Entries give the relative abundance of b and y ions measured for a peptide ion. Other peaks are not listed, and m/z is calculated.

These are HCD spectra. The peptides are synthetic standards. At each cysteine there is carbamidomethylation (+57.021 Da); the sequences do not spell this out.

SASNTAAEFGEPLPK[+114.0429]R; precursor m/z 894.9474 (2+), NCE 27
- 159.076	4 "b(2)+"
- 175.119	9 "y(1)+"
- 246.108	3 "b(3)+"
- 360.151	3 "b(4)+"
- 417.257	2 "y(2)+"
- 461.199	12 "b(5)+"
- 514.310	56 "y(3)+"
- 532.236	9 "b(6)+"
- 603.273	7 "b(7)+"
- 627.394	3 "y(4)+"
- 724.446	100 "y(5)+"
- 732.316	12 "b(8)+"
- 772.397	2 "y(13)++"
- 815.913	6 "y(14)++"
- 853.489	15 "y(6)+"
- 879.384	7 "b(9)+"
- 910.510	76 "y(7)+"
- 936.406	4 "b(10)+"
- 1057.579	70 "y(8)+"
- 1065.448	10 "b(11)+"
- 1186.621	52 "y(9)+"
- 1257.659	64 "y(10)+"
- 1275.585	5 "b(13)+"
- 1328.696	37 "y(11)+"
- 1429.743	9 "y(12)+"
- 1543.786	1 "y(13)+"
- 1614.776	1 "b(15)+"

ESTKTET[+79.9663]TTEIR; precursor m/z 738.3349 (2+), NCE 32
- 175.119	52 "y(1)+"
- 288.203	100 "y(2)+"
- 417.246	24 "y(3)+"
- 518.293	28 "y(4)+"
- 547.272	24 "b(5)+"
- 579.774	25 "y(9)++"
- 619.341	75 "y(5)+"
- 630.298	24 "y(10)++"
- 673.814	14 "y(11)++"
- 676.315	18 "b(6)+"
- 800.355	11 "y(6)+"
- 929.398	14 "y(7)+"
- 1030.445	67 "y(8)+"

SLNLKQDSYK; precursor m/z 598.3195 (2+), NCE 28
- 147.113	33 "y(1)+"
- 201.123	39 "b(2)+"
- 310.176	16 "y(2)+"
- 315.166	53 "b(3)+"
- 384.698	4 "y(6)++"
- 397.208	34 "y(3)+"
- 428.250	15 "b(4)+"
- 441.240	7 "y(7)++"
- 443.735	1 "b(8)++"
- 498.261	100 "y(8)++"
- 512.235	13 "y(4)+"
- 554.803	26 "y(9)++"
- 556.345	2 "b(5)+"
- 640.294	42 "y(5)+"
- 684.404	6 "b(6)+"
- 768.389	76 "y(6)+"
- 799.431	22 "b(7)+"
- 881.473	45 "y(7)+"
- 886.463	13 "b(8)+"
- 995.516	71 "y(8)+"
- 1049.526	8 "b(9)+"

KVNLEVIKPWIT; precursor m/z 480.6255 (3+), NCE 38
- 120.066	100 "y(1)+"
- 228.171	6 "b(2)+"
- 233.150	5 "y(2)+"
- 342.214	17 "b(3)+"
- 455.298	23 "b(4)+"
- 511.324	4 "b(9)++"
- 516.282	10 "y(4)+"
- 584.340	21 "b(5)+"
- 604.364	3 "b(10)++"
- 644.377	6 "y(5)+"
- 683.409	25 "b(6)+"
- 757.461	2 "y(6)+"
- 796.493	18 "b(7)+"
- 924.588	5 "b(8)+"

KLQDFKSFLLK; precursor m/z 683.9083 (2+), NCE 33
- 147.113	100 "y(1)+"
- 242.186	35 "b(2)+"
- 260.197	65 "y(2)+"
- 370.245	21 "b(3)+"
- 373.281	15 "y(3)+"
- 424.237	6 "b(7)++"
- 441.776	3 "y(7)++"
- 485.272	21 "b(4)+"
- 497.771	6 "b(8)++"
- 520.349	15 "y(4)+"
- 554.313	15 "b(9)++"
- 607.381	29 "y(5)+"
- 619.861	6 "y(10)++"
- 632.340	24 "b(5)+"